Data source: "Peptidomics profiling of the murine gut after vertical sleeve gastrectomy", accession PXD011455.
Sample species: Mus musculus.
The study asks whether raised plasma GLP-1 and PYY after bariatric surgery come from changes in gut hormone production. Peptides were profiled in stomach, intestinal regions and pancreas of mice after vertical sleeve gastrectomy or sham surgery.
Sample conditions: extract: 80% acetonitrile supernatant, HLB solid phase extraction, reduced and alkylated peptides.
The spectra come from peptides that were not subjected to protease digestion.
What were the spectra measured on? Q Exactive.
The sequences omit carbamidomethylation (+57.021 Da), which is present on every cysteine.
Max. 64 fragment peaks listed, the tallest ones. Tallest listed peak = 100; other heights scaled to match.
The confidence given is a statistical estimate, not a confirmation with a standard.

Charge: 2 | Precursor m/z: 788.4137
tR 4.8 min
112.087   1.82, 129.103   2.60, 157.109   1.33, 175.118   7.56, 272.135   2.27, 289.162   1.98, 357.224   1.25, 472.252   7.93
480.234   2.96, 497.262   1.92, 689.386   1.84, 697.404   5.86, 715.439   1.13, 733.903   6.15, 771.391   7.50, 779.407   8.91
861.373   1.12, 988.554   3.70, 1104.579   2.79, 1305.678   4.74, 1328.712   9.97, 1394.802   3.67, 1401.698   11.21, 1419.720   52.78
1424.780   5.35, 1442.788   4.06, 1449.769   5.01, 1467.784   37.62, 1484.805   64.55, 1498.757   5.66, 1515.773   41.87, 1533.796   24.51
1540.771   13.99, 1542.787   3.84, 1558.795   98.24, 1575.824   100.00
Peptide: LSRDLICLCRNR
ID confidence: very likely, 90%
Also possible: none
Calculated mass: 1574.8134 Da
Precursor error: -0.3 ppm
Matched intensity: 27%
Protein: Alpha-defensin 21 (Defa21, Q8C1P2)
Organism: Mus musculus
Residues the ladder does not order: L1-R3, L5-R10
Peak identities: 112.09 is imm R-NH3; 157.11 is y1-H2O; 175.12 is y1; 272.14 is y2-NH3; 289.16 is y2; 357.22 is b3; 472.25 is b4; 779.41 is precursor-H2O 2+; 861.37 is y6-NH3; 1104.58 is y8; 1401.70 is b11; 1575.82 is precursor